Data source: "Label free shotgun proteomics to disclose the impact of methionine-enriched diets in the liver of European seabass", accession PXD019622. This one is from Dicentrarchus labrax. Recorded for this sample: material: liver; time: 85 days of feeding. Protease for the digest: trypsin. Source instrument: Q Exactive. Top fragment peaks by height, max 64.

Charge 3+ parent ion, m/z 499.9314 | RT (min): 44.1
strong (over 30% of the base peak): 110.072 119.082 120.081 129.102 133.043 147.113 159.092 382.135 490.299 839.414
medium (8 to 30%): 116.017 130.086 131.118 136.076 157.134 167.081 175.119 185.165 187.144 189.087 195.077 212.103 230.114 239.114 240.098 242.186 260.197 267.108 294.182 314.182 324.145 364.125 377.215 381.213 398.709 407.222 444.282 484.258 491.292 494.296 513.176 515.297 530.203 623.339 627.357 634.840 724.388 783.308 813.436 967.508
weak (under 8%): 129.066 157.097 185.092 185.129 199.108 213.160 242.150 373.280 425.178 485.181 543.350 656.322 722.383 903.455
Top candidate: TQSTIKN[Deamidated]TELSFK - 99%
Chemical formula: C65H108N16O24
Calculated monoisotopic mass: 1496.7722 Da
Error: +0.1 ppm
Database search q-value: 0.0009
Protein: Cellular retinoic acid-binding protein 1 (A0A8C4EBW9)
Protein positions: 112-124
Protein's organism: Dicentrarchus labrax
Neutral mass: 1496.772 Da
Order not fixed by the main ion series: T1-Q2, S3-I5
Peak identities:
Imm-F 120.081
y1-H2O 129.102
y1-NH3 130.086
y1 147.113
b2-H2O 212.103
b2 230.114
y2 294.182
y3 381.213
y8++ 484.258
y4 494.296
y5 623.339
y11++ 634.840
y6 724.388
y7 839.414
y8 967.508